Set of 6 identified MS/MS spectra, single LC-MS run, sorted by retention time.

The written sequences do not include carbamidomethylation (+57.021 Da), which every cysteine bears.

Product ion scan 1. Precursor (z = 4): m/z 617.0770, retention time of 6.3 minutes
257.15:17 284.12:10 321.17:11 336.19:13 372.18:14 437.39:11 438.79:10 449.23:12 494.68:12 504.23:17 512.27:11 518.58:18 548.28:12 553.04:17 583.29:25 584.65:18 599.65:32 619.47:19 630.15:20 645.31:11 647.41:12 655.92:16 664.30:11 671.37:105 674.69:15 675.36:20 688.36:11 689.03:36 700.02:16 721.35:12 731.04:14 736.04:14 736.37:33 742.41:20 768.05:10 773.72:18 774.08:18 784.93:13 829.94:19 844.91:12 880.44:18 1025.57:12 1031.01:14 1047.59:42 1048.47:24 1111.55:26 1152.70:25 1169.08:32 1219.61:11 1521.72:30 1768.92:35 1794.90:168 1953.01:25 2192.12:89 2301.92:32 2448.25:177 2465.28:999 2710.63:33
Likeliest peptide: KQQQQQQQGHKAPAAHPEGQLK, very likely
Chemical formula: C104H169N37O33
Backbone bonds with an ion: 9 of 21
Peak identities: 284.12 = int. PEG; 321.17 = b5^2; 336.19 = y6^2; 449.23 = b7^2; 553.04 = y20^4; 671.37 = y6; 736.04 = b20^3; 736.37 = b20^3 M+1; 773.72 = b21^3; 784.93 = y15^2; 880.44 = b7-NH3; 1031.01 = b19-NH3^2; 1169.08 = y21^2; 1219.61 = b10; 1794.90 = b16; 1953.01 = y18; 2192.12 = y20-NH3; 2465.28 = parent

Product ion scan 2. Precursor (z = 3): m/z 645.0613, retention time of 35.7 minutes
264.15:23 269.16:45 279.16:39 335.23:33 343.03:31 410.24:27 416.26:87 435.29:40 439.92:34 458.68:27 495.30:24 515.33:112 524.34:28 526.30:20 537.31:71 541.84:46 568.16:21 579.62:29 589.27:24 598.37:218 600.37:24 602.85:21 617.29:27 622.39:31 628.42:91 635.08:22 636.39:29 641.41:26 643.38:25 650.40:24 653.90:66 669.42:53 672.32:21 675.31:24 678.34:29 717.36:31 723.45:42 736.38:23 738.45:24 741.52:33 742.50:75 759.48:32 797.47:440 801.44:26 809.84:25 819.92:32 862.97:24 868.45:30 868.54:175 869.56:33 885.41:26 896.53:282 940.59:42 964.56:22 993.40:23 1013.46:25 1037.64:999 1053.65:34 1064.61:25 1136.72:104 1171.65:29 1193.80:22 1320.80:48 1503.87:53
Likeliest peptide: RLTVGAAQVPAQLLVGALR, very likely
Chemical formula: C86H153N27O23
Backbone bonds with an ion: 8 of 18
Peak identities: 416.26 = y4; 435.29 = y8^2; 515.33 = y5; 598.37 = b6; 628.42 = y6; 797.47 = b8; 868.54 = a9; 869.56 = y8; 896.53 = b9; 940.59 = y9; 1037.64 = y10; 1064.61 = b11; 1136.72 = y11

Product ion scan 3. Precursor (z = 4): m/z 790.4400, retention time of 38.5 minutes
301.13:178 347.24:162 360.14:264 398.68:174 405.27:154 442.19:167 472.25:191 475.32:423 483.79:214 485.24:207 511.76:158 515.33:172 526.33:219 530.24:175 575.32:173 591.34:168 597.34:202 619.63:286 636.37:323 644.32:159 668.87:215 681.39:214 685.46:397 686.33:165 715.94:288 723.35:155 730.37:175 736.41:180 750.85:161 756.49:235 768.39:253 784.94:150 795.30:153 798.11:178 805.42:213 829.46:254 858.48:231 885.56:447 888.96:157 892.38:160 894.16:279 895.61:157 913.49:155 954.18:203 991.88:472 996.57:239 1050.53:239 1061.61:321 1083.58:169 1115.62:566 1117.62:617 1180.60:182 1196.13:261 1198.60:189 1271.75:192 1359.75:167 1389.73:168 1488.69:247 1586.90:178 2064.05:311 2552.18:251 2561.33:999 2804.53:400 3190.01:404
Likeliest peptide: SVLGQLGITKVFSNGADLSGVTEEAPLKLSK, very likely
Chemical formula: C140H236N36O46
Backbone bonds with an ion: 8 of 30
Peak identities: 360.14 = int. TEE; 475.32 = y4; 636.37 = y12^2; 685.46 = y6; 756.49 = y7; 784.94 = y15-H2O^2; 829.46 = y16^2; 885.56 = y8; 996.57 = y9-H2O; 1115.62 = y10; 1196.13 = y23^2

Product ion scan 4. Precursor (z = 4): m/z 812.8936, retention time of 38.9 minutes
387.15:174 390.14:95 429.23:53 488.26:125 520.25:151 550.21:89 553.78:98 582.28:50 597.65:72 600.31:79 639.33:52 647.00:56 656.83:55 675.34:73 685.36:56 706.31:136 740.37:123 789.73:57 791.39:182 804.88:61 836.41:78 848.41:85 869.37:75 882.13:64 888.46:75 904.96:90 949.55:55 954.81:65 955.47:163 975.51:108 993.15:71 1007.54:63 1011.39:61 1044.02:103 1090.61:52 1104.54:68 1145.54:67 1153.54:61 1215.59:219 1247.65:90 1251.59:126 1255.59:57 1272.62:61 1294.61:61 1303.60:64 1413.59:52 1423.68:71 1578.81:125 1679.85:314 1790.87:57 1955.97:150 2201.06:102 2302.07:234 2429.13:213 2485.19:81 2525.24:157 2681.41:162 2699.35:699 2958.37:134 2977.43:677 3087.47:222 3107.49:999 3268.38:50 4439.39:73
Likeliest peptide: AAEDYGVIKTDMFQTVDLFEGKDMAAVQR, near certain
Chemical formula: C142H222N36O47S2
Backbone bonds with an ion: 14 of 28
Peak identities: 387.15 = b4; 429.23 = int. TVDL; 488.26 = y9^2; 550.21 = b5; 582.28 = b11^2; 706.31 = b7; 740.37 = y13^2; 848.41 = y22^3; 954.81 = y25^3; 975.51 = y9; 993.15 = y26^3; 1104.54 = y10; 1145.54 = b11-H2O; 1215.59 = y21^2; 1294.61 = b12; 1423.68 = b13-H2O; 1578.81 = y14; 1679.85 = y15; 1790.87 = y16-NH3; 2201.06 = y19; 2302.07 = y20; 2525.24 = y22-H2O; 2699.35 = y24; 2977.43 = y26

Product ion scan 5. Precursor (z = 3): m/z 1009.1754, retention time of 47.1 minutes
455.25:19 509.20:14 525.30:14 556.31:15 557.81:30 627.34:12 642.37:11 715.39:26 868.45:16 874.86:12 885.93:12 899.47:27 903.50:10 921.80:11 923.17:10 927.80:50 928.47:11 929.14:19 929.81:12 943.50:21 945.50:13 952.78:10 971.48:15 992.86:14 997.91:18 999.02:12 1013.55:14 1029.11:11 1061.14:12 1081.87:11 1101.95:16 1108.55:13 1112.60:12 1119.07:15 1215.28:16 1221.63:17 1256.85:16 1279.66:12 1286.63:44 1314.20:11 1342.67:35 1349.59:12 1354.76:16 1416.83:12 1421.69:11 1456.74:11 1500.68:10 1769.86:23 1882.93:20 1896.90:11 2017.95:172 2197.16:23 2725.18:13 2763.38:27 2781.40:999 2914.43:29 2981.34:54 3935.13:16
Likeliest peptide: IMPLEDMNEFTTHILEVINAHMVLSK, very likely
Chemical formula: C134H217N33O40S3
Backbone bonds with an ion: 7 of 25
Peak identities: 556.31 = y10^2; 899.47 = y8; 903.50 = y16^2; 927.80 = y24^3; 971.48 = y25^3; 1221.63 = y21^2; 1342.67 = y23^2; 1456.74 = y25^2; 1896.90 = b16-H2O; 2763.38 = y24-H2O; 2781.40 = y24

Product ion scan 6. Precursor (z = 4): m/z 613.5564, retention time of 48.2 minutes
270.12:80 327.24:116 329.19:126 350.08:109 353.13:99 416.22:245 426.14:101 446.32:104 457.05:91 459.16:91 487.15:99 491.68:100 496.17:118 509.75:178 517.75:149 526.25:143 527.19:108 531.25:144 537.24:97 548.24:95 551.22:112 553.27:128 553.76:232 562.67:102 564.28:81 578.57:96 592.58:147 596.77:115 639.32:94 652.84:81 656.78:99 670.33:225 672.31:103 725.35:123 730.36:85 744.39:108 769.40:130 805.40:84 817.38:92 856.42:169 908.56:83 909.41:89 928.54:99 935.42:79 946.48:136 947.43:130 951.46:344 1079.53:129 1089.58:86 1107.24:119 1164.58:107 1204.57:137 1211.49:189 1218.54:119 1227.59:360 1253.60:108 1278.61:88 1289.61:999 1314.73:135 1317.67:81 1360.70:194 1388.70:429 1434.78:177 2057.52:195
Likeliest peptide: ALGISPFHEHAEVVFTANDSGPR, very likely
Chemical formula: C109H163N31O34
Backbone bonds with an ion: 8 of 22
Peak identities: 329.19 = y3; 416.22 = y4; 531.25 = y5; 553.27 = y20^4; 744.39 = b14^2; 817.38 = y8; 947.43 = y9-NH3; 1289.61 = b12; 1388.70 = b13

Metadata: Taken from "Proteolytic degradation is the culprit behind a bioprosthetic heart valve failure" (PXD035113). The sample analysed here came from Homo sapiens. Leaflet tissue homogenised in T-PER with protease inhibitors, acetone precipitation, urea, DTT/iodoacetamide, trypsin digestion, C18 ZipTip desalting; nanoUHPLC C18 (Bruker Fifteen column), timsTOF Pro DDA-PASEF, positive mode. The enzyme used for digestion was trypsin.